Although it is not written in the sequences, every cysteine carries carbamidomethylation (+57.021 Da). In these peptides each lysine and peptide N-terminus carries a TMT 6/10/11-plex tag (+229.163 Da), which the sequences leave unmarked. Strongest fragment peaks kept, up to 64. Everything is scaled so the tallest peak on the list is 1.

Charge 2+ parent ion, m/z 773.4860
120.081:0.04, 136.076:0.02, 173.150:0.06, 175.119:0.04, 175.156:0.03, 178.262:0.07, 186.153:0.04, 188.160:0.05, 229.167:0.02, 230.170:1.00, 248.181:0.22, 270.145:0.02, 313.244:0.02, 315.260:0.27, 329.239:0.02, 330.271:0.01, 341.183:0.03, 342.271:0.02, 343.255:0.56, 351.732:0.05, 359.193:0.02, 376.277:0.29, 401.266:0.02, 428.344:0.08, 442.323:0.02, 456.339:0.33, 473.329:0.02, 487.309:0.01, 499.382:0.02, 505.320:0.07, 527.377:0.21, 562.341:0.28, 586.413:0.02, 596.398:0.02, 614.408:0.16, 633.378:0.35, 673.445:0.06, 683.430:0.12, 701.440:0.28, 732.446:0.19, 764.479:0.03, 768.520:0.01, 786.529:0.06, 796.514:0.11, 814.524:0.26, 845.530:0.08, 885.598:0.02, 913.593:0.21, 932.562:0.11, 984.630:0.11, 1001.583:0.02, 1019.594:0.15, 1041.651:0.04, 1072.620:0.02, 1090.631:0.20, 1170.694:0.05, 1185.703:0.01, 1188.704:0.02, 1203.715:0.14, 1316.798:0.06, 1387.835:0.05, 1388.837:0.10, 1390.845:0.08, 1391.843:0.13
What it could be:
#1 LIASSLVAGEK, probability 99%
Precursor error: +2.0 ppm
Explained intensity: 82%
Backbone bonds with an ion: 10 of 10
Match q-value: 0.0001
Order not shown by the fragments: none
Peak identities:
120.081:0.04 [?], 136.076:0.02 [?], 173.150:0.06 [?], 175.119:0.04 [?], 175.156:0.03 [?], 178.262:0.07 [?], 186.153:0.04 [?], 188.160:0.05 [?], 229.167:0.02 [?], 230.170:1.00 [tag ion], 248.181:0.22 [?], 270.145:0.02 [?], 313.244:0.02 [?], 315.260:0.27 [a1], 329.239:0.02 [?], 330.271:0.01 [?], 341.183:0.03 [?], 342.271:0.02 [?], 343.255:0.56 [b1], 351.732:0.05 [?], 359.193:0.02 [IASS internal], 376.277:0.29 [y1], 401.266:0.02 [?], 428.344:0.08 [a2], 442.323:0.02 [?], 456.339:0.33 [b2], 473.329:0.02 [?], 487.309:0.01 [y2-H2O], 499.382:0.02 [a3], 505.320:0.07 [y2], 527.377:0.21 [b3], 562.341:0.28 [y3], 586.413:0.02 [a4], 596.398:0.02 [b4-H2O], 614.408:0.16 [b4], 633.378:0.35 [y4], 673.445:0.06 [a5], 683.430:0.12 [b5-H2O], 701.440:0.28 [b5], 732.446:0.19 [y5], 764.479:0.03 [p-H2O²⁺], 768.520:0.01 [?], 786.529:0.06 [a6], 796.514:0.11 [b6-H2O], 814.524:0.26 [b6], 845.530:0.08 [y6], 885.598:0.02 [a7], 913.593:0.21 [b7], 932.562:0.11 [y7], 984.630:0.11 [b8], 1001.583:0.02 [y8-H2O], 1019.594:0.15 [y8], 1041.651:0.04 [b9], 1072.620:0.02 [y9-H2O], 1090.631:0.20 [y9], 1170.694:0.05 [b10], 1185.703:0.01 [y10-H2O], 1188.704:0.02 [?], 1203.715:0.14 [y10], 1316.798:0.06 [?], 1387.835:0.05 [?], 1388.837:0.10 [?], 1390.845:0.08 [?], 1391.843:0.13 [?]

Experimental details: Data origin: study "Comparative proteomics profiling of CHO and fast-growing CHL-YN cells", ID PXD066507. The sample was sourced from Cricetulus griseus. Sample details: tmt channels: CHO-K1-IgG cells, CHL-YN-IgG cells, lung tissue (triplicates); fraction: 24. Enzyme: trypsin. Acquired on Orbitrap Fusion Lumos with HCD.